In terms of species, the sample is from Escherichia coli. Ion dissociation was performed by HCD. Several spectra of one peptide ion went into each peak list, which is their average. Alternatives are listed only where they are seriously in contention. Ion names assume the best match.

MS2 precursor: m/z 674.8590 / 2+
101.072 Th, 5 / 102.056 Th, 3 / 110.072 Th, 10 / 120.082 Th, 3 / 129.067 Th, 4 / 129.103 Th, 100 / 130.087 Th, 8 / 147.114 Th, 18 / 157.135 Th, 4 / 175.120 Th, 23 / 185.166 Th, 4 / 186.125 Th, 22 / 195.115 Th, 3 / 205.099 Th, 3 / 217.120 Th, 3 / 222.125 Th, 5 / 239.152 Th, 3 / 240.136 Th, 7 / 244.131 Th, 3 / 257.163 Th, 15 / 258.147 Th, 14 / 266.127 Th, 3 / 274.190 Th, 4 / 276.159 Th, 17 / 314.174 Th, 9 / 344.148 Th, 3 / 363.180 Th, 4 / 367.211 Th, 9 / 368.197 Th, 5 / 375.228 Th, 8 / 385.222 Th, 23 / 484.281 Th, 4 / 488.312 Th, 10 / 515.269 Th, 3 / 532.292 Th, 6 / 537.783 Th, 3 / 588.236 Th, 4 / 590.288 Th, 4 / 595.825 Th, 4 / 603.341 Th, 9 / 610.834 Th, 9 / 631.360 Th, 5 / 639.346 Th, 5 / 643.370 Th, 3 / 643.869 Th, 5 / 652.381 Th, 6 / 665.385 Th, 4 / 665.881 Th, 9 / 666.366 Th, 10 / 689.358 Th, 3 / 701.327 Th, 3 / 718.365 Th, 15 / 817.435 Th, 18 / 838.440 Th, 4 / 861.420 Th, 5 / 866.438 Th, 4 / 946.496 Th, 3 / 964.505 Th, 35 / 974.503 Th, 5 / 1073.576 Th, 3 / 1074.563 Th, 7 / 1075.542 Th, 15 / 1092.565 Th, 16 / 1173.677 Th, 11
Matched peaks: 129.103 is y(1)-H2O+, 964.505 is y(8)+, 385.222 is b(4)+, 186.125 is internal-GK, 817.435 is y(7)+, 147.114 is y(1)+, 276.159 is y(2)+, 1092.565 is y(9)+, 257.163 is b(3)+, 718.365 is y(6)+, 1075.542 is y(9)-NH3+, 258.147 is y(2)-H2O+, 488.312 is y(4)+, 610.834 is y(10)++, 603.341 is y(5)+, 367.211 is b(4)-H2O+, 130.087 is y(1)-NH3+, 375.228 is y(3)+, 1074.563 is y(9)-H2O+, 240.136 is b(3)-NH3+, 532.292 is b(5)+, 974.503 is b(9)+, 368.197 is b(4)-NH3+, 639.346 is y(11)++, 101.072 is a(2)+, 631.360 is b(6)+, 861.420 is b(8)+, 129.067 is b(2)+, 537.783 is y(9)-H2O++, 1073.576 is b(10)+, 102.056 is imm E, 239.152 is b(3)-H2O+, 515.269 is b(5)-NH3+, 344.148 is internal-DDL, 120.082 is imm F, 946.496 is y(8)-H2O+
Shortlist:
* AGKQFVDDLVEK: very strong, 99%
Elemental formula: C60H97N15O20
Matched intensity: 74%
Bond coverage: 11 of 11
Order not fixed by the main ion series: none